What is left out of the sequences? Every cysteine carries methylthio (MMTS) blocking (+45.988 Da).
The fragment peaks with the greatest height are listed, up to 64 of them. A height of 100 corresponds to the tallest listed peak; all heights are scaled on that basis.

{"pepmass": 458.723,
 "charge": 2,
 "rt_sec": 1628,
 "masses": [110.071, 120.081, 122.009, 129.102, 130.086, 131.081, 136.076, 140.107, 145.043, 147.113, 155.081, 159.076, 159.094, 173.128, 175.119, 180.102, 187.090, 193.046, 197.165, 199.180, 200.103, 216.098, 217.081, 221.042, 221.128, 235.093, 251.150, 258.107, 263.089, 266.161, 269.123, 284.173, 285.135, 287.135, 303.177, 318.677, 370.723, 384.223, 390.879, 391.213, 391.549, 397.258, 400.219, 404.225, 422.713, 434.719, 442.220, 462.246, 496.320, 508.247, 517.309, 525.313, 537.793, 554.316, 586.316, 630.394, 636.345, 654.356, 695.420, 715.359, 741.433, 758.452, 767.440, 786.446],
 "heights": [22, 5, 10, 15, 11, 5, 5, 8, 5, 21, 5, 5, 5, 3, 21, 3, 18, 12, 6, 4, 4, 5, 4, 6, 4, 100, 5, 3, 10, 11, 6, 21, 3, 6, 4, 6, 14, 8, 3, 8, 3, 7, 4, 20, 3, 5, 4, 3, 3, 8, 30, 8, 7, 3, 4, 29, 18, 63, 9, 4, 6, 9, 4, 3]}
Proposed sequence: CIEQLHK (99%)
PTMs: only the fixed ones | Calculated monoisotopic mass: 915.4306 Da | Bonds covered: 6 of 6
Identified fragments:
immonium H 110.071
a1 122.009
y1-H2O 129.102
y1-NH3 130.086
y1 147.113
a2 235.093
LH internal 251.150
EQ internal 258.107
b2 263.089
y2-H2O 266.161
y2 284.173
y5-H2O 2+ 318.677
y6 2+ 384.223
y3 397.258
EQLH internal 508.247
y4 525.313
y5-H2O 636.345
y5 654.356
y6 767.440

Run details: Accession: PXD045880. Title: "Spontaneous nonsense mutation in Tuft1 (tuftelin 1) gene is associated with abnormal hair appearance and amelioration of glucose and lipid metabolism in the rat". Organism: Rattus norvegicus. Sample conditions: strain: BXH6 recombinant inbred; material: liver; genotype: Tuft1 nonsense mutant. Digestion enzyme: trypsin. Instrument: Orbitrap Exploris 480 (fragmentation by HCD).